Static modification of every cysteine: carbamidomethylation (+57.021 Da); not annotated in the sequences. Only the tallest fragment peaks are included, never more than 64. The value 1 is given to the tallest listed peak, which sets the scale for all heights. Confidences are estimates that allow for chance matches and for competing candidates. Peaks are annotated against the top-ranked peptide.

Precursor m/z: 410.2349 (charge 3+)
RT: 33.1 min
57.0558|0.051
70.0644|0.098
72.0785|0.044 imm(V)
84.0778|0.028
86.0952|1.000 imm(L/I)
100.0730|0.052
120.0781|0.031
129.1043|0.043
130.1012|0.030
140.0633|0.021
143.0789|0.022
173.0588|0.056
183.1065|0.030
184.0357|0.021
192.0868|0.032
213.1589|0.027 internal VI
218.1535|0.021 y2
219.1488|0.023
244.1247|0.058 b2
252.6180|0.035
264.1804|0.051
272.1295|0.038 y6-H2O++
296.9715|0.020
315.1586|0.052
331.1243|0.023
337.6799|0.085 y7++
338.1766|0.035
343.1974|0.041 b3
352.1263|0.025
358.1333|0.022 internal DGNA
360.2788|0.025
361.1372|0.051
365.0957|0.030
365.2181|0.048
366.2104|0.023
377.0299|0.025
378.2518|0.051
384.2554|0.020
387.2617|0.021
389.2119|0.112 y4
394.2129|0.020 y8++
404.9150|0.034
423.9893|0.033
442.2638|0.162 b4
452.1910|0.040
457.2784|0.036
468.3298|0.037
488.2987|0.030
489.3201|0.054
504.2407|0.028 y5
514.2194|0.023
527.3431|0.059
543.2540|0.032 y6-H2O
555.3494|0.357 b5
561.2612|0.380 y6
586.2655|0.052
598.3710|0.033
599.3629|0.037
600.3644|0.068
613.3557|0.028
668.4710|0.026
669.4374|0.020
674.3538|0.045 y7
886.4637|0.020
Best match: DKVVILGDGNAK
Assignment confidence: confident, 99%
Mods: none; Elemental formula: C53H93N15O18; Theoretical neutral mass: 1227.6823 Da; Neutral mass: 1227.683 Da; Residues the ladder does not order: D1-K2, G9-N10, A11-K12

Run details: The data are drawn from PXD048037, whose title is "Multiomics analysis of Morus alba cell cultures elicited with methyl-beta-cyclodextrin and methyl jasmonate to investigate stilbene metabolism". This sample is of Morus alba origin. Experimental condition: material: suspension culture cells; extract: total protein, phenol extraction, tryptic digest. The sample was digested using trypsin. The spectra come from 6550 iFunnel Q-TOF LC/MS, and fragmentation was by CID.